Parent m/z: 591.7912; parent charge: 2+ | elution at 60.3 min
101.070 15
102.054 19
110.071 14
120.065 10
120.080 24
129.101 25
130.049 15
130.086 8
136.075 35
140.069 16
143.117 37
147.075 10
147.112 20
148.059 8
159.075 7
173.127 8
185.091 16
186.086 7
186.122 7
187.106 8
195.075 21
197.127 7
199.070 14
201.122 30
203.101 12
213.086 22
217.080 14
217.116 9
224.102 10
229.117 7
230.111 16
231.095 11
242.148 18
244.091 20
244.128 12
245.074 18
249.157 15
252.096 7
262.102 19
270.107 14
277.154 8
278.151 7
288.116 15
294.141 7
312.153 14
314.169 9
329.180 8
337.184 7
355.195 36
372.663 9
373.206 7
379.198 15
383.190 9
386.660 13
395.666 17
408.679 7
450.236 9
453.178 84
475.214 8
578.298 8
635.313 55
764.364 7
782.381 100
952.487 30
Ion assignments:
* 147.11 = y1 +K
* 278.15 = y2 +M
* 379.20 = y3 +T
* 450.24 = y4 +A
* 578.30 = y5 +Q
* 635.31 = y6 +G
* 782.38 = y7 +F
* 952.49 = y9 +GI
* 231.10 = b2 +ET
* 288.12 = b3 +G
* 129.10 = y1-H2O
* 130.09 = y1-NH3
* 764.36 = y7-H2O
* 213.09 = b2-H2O
* 270.11 = b3-H2O
* 383.19 = b4-H2O
* 102.05 = a1
* 203.10 = a2
* 101.07 = immonium Q
* 120.08 = immonium F
First choice: ETGIFGQATMK
Posterior probability: 0.90
Mods: none; Calculated monoisotopic mass: 1181.5751 Da; Share of listed intensity explained: 39%; Bond coverage: 9 of 10; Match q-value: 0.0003; Precursor neutral mass: 1181.568 Da; Residues whose order the peaks leave open: E1-T2

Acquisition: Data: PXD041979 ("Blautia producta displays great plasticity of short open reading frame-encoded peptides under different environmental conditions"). The sample material stems from Blautia producta ATCC 27340 = DSM 2950. These conditions combined YCFA or BHI medium, different pH values and supplements (yeast extract, short-chain fatty acids or LPS). Full proteomes and low-molecular-weight fractions (after acidic or basic depletion of large proteins) were analysed by bottom-up proteomics, and two conditions were also analysed by top-down proteomics. The enzyme used for digestion was trypsin. Fragmentation mode: HCD.